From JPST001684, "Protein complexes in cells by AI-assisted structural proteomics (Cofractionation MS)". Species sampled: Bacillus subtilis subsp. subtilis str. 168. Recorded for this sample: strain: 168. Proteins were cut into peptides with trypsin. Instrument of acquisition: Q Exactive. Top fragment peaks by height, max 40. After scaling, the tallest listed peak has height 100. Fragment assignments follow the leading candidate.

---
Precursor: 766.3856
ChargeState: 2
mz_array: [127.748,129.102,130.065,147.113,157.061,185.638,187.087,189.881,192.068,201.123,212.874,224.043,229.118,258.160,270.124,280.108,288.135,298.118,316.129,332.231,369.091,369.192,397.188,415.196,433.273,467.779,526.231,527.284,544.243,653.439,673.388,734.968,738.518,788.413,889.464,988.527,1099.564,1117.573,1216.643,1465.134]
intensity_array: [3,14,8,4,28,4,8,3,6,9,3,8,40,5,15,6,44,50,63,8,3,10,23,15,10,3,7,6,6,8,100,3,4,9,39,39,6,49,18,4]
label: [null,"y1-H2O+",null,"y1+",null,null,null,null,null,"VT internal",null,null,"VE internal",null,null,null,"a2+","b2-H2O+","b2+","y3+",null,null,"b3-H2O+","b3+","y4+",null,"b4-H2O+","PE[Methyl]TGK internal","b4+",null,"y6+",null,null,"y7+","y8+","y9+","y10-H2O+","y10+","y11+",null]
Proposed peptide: EWVEVTDPE[Methyl]TGKK
How sure: 0.90
Modifications: methylation on E9
Formula: C68H106N16O24
Error: +0.0 ppm
Matched intensity: 81%
Bond coverage: 9 of 12
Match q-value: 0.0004
From protein: Leucine--tRNA ligase (leuS, P36430)
Position in protein: 470-482